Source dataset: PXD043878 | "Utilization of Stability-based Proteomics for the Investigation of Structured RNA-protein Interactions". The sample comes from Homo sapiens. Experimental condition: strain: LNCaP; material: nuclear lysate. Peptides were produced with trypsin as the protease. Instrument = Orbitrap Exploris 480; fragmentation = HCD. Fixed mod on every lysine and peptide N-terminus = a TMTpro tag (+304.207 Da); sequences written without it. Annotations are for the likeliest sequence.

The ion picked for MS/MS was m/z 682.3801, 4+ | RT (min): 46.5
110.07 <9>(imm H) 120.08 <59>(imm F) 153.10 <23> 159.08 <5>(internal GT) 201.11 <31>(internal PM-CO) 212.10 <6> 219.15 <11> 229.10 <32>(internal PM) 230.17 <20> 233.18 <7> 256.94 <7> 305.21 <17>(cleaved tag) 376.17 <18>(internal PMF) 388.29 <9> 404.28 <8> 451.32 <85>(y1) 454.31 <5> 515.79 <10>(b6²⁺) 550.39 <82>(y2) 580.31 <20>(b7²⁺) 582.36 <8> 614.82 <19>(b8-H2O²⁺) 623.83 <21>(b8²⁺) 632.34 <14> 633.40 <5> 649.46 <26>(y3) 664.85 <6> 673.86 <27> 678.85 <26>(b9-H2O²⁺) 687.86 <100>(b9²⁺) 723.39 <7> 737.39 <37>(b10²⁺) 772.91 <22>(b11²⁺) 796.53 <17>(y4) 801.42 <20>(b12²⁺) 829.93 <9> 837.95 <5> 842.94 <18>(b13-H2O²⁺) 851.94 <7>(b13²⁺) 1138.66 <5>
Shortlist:
1) RGHVFEESQVAGTPMFVVK	0.99
Modified residues: only the fixed ones
Theoretical neutral mass: 2725.4871 Da
Error: +1.5 ppm
Bond coverage: 12 of 18
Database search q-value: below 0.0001
Protein match: Elongation factor 2 (EEF2, P13639)
Species: Homo sapiens
Observed mass: 2725.491 Da
Order not shown by the fragments: R1-E6, P14-M15